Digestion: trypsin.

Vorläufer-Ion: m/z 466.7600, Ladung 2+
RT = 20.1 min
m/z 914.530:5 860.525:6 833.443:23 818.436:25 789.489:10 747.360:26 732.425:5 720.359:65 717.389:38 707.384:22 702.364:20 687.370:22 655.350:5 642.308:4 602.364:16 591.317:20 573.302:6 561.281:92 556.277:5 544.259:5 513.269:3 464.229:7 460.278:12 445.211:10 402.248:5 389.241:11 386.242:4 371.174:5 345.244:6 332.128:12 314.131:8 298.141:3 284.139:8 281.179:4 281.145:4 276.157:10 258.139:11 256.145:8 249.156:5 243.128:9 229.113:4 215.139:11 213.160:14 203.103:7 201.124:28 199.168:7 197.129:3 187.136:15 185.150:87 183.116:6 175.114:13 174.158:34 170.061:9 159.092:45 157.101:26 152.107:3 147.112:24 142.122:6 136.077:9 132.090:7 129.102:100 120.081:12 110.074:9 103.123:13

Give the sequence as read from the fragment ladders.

Precursor record: m/z 466.7600 | charge 2+ | neutral mass 931.505 Da.

y fragments, read from the C-terminus, starting with one water and one proton (19.018):
y1 147.112: +128.094 = K
y2 276.157: +129.045 = E
y3 389.241: +113.084 = L/I
y4 460.278: +71.037 = A
y5 591.317: +131.039 = M
y6 720.359: +129.042 = E
y7 833.443: +113.084 = L/I
Gap between the last y ion and the whole peptide (MH+): 99.07 = V

Peptide match VIEMALEK; calc. mass 931.505 Da. Telling L from I takes more than these masses.

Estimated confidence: 0.99
Interpreted peaks:
ion	m/z
y(1)-18	129.102
y(6)	720.359
y(1)	147.112
y(7)	833.443
y(5)	591.317
b(2)	213.160
y(4)	460.278
y(3)	389.241
y(2)	276.157
y(5)-18	573.302